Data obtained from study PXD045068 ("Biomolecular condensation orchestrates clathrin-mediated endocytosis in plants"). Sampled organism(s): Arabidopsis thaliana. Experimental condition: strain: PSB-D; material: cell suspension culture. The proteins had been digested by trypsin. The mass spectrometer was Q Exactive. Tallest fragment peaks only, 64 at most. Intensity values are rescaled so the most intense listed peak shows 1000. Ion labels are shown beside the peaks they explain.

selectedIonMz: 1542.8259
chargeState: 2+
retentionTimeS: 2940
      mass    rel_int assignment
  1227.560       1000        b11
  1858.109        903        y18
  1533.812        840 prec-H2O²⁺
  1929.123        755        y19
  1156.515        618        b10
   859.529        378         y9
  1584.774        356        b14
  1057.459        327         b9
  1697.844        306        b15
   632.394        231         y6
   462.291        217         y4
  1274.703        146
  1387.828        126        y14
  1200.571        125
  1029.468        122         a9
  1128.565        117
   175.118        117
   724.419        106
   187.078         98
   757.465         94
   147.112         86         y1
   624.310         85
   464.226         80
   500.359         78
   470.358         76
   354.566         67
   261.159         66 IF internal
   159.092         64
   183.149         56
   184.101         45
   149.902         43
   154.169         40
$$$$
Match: TVEEFQEGHVAPIFLLTSQVGGLGLTLTK
Assignment confidence: 0.90
Modifications: none; Formula: C141H226N34O43; Mass error: -5.5 ppm; Matched intensity: 81%; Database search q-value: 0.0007; Measured neutral mass: 3083.637 Da; Residues whose order the peaks leave open: T1-H9, P12-F14, L16-V20, G21-L23, G24-L25, T26-T28